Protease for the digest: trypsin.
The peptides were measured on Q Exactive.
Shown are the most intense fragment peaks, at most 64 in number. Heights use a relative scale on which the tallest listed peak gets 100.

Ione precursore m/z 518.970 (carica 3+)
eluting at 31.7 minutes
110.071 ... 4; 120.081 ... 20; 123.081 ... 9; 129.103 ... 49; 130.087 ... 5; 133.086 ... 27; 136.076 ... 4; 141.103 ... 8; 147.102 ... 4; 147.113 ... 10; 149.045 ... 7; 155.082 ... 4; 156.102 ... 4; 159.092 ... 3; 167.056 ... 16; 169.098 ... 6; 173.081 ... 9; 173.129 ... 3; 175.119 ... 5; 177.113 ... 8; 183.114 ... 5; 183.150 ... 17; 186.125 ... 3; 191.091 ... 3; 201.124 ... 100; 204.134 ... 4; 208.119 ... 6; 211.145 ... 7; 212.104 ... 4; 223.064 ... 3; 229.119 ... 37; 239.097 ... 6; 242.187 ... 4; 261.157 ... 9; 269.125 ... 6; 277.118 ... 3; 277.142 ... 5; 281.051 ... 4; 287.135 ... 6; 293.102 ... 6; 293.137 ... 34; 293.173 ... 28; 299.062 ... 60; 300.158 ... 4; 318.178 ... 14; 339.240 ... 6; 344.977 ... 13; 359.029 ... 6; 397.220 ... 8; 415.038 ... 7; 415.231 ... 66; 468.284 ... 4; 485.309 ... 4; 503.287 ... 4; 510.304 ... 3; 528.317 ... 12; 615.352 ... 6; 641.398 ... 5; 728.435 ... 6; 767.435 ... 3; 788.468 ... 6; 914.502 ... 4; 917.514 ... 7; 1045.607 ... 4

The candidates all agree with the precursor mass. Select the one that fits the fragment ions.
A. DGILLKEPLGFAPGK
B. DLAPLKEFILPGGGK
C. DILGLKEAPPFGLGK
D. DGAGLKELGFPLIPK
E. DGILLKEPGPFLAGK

(B)
Matched b and y ions by option: 2 for A, 15 for B, 4 for C, 1 for D and 2 for E.

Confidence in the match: 99%
Identified fragments: 120.08 imm F, 129.10 y1-H2O, 130.09 y1-NH3, 141.10 int AP-CO, 147.11 y1, 155.08 int PG, 169.10 int AP, 183.15 int PL-CO, 186.13 y2-H2O, 201.12 a2, 204.13 y2, 208.12 y5++, 211.15 int PL, 212.10 int PGG, 229.12 b2, 242.19 int LK, 261.16 y3, 269.13 int PGGG, 277.12 int EF, 300.16 b3, 318.18 y4, 339.24 int PLK, 415.23 y5, 468.28 int PLKE, 503.29 int EFIL, 528.32 y6, 615.35 int PLKEF, 641.40 y7, 728.44 int PLKEFI, 767.44 b7, 788.47 y8, 914.50 b8, 917.51 y9, 1045.61 y10